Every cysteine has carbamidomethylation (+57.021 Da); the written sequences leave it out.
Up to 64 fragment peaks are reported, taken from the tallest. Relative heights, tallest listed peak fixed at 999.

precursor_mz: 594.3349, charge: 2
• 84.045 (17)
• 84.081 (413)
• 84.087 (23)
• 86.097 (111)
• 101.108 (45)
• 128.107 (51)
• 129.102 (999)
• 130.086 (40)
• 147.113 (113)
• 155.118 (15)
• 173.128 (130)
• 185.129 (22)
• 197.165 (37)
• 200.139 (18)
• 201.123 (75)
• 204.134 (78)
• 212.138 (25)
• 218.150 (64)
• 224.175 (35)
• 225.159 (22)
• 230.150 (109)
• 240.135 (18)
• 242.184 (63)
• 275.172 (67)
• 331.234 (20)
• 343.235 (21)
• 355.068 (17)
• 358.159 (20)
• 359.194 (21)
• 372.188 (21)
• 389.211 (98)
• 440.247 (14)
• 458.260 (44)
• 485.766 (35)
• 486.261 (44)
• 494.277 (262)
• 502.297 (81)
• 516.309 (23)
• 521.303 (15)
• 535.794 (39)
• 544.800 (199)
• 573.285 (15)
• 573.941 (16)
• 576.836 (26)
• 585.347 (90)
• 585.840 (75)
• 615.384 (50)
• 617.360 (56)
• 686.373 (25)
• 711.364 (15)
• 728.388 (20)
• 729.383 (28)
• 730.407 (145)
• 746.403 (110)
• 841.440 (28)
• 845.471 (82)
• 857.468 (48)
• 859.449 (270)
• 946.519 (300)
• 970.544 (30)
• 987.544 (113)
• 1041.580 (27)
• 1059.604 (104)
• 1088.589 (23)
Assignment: VTKEDIINAGK
Confidence: 0.99
Mods: none
Formula: C51H90N14O18
Monoisotopic mass: 1186.6558 Da
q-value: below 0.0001
Source protein: Metalloprotease (BATR1942_06230, A0ABM5LWT2)
Neutral mass: 1186.655 Da
Fragment ions:
129.10 y_1-H2O
84.08 K-NH3 immonium
859.45 y_8
494.28 y_9^2
544.80 y_10^2
730.41 y_7
173.13 a_2
987.54 y_9
147.11 y_1
86.10 L/I immonium
389.21 y_4
502.30 y_5
204.13 y_2
201.12 b_2
275.17 y_3
615.38 y_6
101.11 K immonium
458.26 b_4
130.09 y_1-NH3
535.79 y_10-H2O^2
485.77 y_9-NH3^2
841.44 y_8-H2O
686.37 b_6
1088.59 y_10
372.19 y_4-NH3
359.19 internal-TKE
358.16 internal-EDI
84.05 E-H2O immonium
573.29 b_5
440.25 b_4-H2O
Looks chimeric with: KLTVETGQLAK (2+, m/z 594.35): y_2 218.15, b_2 242.18, y_3 331.23, b_3 343.24, y_5 516.31, y_6 617.36, y_7 746.40, y_8 845.47, b_8 857.47, y_9 946.52, y_10 1059.60

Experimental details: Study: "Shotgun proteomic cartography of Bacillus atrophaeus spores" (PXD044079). The sample was prepared from Bacillus atrophaeus ATCC 9372. Sample details: strain: ATCC 9372; material: spores; extract: SDS-PAGE single band, trypsin digest. Cleavage enzyme: trypsin. The mass spectrometer used for acquisition was Q Exactive HF.